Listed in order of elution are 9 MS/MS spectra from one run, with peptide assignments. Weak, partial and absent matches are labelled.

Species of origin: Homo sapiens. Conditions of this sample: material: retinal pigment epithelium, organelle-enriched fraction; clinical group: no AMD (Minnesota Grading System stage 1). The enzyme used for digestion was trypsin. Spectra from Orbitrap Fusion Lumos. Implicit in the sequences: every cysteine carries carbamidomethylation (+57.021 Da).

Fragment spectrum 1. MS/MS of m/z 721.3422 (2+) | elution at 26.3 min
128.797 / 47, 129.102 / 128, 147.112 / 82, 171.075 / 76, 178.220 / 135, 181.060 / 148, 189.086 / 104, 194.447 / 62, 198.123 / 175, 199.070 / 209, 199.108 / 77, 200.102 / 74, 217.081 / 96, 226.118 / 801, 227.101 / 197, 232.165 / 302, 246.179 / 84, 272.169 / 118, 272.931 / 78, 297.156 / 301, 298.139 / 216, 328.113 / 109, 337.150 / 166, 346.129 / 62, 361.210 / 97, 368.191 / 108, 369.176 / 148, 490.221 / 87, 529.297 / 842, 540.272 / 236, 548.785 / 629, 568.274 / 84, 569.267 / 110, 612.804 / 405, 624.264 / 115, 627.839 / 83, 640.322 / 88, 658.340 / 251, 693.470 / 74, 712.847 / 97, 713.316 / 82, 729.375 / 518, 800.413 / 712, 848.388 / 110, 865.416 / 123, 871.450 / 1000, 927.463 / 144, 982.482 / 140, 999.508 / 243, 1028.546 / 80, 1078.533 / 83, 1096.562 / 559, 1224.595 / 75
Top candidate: ESEPQAAAEPAE(me)AK 0.45
What each peak is:
y1-18 129.102
y1 147.112
a2 189.086
internal-PQ-28 198.123
b2-18 199.070
internal-EP-28 199.108
internal-QA 200.102
b2 217.081
internal-PQ 226.118
internal-EP 227.101
internal-PQA 297.156
internal-AEP 298.139
b3-18 328.113
y3 361.210
internal-PQAA 368.191
internal-AAEP 369.176
y5 529.297
y11-17^2+ 540.272
y11^2+ 548.785
internal-PQAAAE 568.274
b6-18 624.264
y6 658.340
b7 713.316
y7 729.375
y8 800.413
y9 871.450
y10-17 982.482
y10 999.508
y11 1096.562

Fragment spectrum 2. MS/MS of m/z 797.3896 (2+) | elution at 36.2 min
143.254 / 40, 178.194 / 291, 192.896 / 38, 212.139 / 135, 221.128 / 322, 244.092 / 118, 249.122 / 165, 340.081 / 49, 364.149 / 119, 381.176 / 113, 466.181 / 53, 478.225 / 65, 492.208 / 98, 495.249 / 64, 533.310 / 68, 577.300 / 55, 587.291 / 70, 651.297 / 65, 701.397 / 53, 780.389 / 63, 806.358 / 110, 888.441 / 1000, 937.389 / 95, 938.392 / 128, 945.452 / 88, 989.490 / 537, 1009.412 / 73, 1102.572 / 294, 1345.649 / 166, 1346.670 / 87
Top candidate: TFDQLTPEESKE(me)R 0.50 / TFDQLTPEESKER(me) 0.15 / TFDQLTPEE(me)SKER 0.10 / TFDQLTPE(me)ESKER 0.10
What each peak is (best match):
a2 221.128
internal-DQ 244.092
b2 249.122
b3 364.149
b4 492.208
y8^2+ 495.249
y4 533.310
y7 888.441
y8 989.490
y9 1102.572
y11 1345.649

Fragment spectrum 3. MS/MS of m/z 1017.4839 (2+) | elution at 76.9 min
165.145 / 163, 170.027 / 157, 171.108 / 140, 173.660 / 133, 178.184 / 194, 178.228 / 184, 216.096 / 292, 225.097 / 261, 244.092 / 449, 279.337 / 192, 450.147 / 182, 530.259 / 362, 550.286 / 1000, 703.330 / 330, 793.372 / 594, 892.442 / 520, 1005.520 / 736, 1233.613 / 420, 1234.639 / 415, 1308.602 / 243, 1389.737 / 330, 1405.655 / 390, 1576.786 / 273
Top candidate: NETGGGEGVEVLVNEPYE(me)K 0.35
What each peak is:
a2 216.096
b2 244.092
y4 550.286
y6 793.372
y7 892.442
y8 1005.520
y10 1233.613
y12 1389.737

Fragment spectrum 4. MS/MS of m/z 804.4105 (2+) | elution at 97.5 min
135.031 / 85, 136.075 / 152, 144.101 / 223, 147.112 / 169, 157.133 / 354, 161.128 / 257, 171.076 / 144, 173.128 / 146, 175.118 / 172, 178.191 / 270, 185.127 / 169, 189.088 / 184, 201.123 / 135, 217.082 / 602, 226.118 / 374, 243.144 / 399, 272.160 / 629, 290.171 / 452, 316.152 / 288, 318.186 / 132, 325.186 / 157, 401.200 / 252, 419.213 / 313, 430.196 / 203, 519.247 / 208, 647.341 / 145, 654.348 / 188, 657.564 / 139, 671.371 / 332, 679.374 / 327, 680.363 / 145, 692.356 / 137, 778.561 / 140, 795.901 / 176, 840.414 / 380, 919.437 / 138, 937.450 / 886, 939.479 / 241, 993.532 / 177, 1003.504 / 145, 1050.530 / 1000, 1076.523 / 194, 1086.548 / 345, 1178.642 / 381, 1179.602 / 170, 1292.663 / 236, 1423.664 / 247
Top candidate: TDVNKIEEFLEE(me)K 0.80 / TDVNKIEEFLEEK(me) 0.10
What each peak is (best match):
y1 147.112
a2 189.088
b2 217.082
internal-NK 243.144
y2-18 272.160
y2 290.171
b3 316.152
y3-18 401.200
y3 419.213
b4 430.196
internal-IEEF 519.247
b6-17 654.348
b6 671.371
y5 679.374
parent-17^2+ 795.901
y7-18 919.437
y7 937.450
y8 1050.530
b9 1076.523
y9 1178.642
y10 1292.663

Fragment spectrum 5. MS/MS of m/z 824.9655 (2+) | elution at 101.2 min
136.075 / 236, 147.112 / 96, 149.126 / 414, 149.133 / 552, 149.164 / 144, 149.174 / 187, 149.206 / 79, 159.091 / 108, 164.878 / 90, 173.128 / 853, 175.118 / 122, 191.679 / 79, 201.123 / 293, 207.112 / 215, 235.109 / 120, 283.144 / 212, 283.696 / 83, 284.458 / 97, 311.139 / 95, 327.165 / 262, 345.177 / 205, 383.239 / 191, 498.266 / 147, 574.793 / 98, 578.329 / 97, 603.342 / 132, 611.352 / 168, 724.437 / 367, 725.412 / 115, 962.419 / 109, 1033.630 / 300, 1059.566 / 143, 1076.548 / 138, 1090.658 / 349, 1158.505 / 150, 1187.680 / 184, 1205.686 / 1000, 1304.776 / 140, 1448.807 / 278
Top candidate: TVSGVN(deam)GPLVILDHVK 0.99
Chemical formula: C74H125N19O23
Calculated mass: 1647.9196 Da
Precursor mass error: -1.9 ppm
Bond coverage: 10 of 15
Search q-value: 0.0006
What each peak is:
y1 147.112
a2 173.128
b2 201.123
b4-18 327.165
b4 345.177
y3 383.239
y4 498.266
y11^2+ 603.342
y5 611.352
y6 724.437
y9 1033.630
y10 1090.658
y11-18 1187.680
y11 1205.686
y14 1448.807

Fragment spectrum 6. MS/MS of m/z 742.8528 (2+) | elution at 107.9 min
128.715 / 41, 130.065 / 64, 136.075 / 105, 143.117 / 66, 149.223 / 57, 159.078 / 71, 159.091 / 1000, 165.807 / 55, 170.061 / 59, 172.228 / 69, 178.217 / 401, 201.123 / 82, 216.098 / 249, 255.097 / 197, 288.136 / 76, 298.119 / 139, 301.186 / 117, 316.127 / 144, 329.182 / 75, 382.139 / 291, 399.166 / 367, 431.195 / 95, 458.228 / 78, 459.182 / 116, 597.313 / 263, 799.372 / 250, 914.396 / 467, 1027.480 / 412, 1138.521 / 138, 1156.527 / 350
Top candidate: TGGLEIDSDFGGFR(me) 0.80
What each peak is:
b2 159.078
b3 216.098
a4 301.186
b4 329.182
b5 458.228
y5 597.313
y7 799.372
y8 914.396
y9 1027.480
y10-18 1138.521
y10 1156.527

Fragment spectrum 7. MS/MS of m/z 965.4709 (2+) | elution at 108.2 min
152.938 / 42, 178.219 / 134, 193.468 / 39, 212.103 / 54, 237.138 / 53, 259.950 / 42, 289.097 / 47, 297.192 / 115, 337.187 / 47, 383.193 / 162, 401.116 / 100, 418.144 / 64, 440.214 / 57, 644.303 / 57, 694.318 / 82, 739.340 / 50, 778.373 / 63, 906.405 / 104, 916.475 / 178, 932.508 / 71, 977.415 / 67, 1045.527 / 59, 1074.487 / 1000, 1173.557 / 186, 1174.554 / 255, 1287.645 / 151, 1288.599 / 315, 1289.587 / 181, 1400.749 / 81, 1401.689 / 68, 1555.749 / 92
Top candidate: GFIGPGIDVPAPDMSTGE(me)R 0.25 / GFIGPGIDVPAPDMSTGER(me) 0.10
What each peak is (best match):
internal-GPG 212.103
internal-PGID 383.193
y6 694.318
y15^2+ 778.373
y8 906.405
y10 1074.487
y11 1173.557
y11 iso1 1174.554
y12 1288.599
y13 1401.689
b16 1555.749

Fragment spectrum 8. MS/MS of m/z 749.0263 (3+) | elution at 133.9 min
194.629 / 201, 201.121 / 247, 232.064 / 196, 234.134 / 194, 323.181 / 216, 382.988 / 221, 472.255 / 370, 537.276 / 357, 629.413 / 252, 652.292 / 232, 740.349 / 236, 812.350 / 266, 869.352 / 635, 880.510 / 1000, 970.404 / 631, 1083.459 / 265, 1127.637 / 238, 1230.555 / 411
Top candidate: QSLPASNAFVFITGCDSGFGR(me) 0.35
What each peak is:
y5 537.276
y8 869.352
y9 970.404
y11 1230.555

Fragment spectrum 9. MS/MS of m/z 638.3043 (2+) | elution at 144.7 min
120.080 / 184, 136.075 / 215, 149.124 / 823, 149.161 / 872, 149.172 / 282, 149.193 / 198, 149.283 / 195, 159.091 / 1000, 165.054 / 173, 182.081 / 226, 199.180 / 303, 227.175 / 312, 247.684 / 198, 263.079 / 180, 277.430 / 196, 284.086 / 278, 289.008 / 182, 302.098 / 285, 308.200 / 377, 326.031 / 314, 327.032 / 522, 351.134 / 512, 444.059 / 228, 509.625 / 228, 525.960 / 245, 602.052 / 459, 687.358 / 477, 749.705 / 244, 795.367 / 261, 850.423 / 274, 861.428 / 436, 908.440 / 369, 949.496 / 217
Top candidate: EGDLPPLWWY 0.75
What each peak is:
imm Y 136.075
imm W 159.091
y1 182.081
b3-18 284.086
b3 302.098
internal-LPP 308.200
y6 861.428
b8 908.440